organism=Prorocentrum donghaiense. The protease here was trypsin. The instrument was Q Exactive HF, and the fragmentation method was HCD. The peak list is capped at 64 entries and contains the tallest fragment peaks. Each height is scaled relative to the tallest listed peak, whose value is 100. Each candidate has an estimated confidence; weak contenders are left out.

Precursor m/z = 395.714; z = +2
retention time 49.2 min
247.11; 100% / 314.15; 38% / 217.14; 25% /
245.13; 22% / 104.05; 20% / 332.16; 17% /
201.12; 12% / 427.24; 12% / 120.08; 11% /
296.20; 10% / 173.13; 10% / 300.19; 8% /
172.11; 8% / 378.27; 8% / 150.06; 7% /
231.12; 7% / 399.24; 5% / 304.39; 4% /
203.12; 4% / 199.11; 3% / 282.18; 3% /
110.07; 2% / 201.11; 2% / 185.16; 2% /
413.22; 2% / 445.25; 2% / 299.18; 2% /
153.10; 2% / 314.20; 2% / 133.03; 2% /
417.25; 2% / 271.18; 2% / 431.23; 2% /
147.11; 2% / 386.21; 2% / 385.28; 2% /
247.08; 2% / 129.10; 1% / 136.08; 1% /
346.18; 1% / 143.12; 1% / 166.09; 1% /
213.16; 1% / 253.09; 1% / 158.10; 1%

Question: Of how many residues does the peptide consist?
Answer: It has 7 residues.

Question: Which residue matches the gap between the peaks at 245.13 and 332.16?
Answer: The residue matching the gap of 87.03 is serine (S), residue mass 87.03.

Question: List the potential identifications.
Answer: MLSIVPM [95%]

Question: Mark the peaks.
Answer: 104.05 is Imm-M; 150.06 is y_1; 173.13 is LS-CO internal; 185.16 is IV-CO internal; 201.12 is LS internal; 213.16 is IV internal; 217.14 is a_2; 245.13 is b_2; 247.11 is y_2; 282.18 is SIV-H2O internal; 300.19 is SIV internal; 314.15 is b_3-H2O; 332.16 is b_3; 346.18 is y_3; 417.25 is a_4; 427.24 is b_4-H2O; 445.25 is b_4

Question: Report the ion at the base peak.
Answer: The identity of the m/z 247.11 peak is y_2: the last 2 residues (PM), charge 1+.

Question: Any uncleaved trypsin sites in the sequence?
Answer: Count: 0.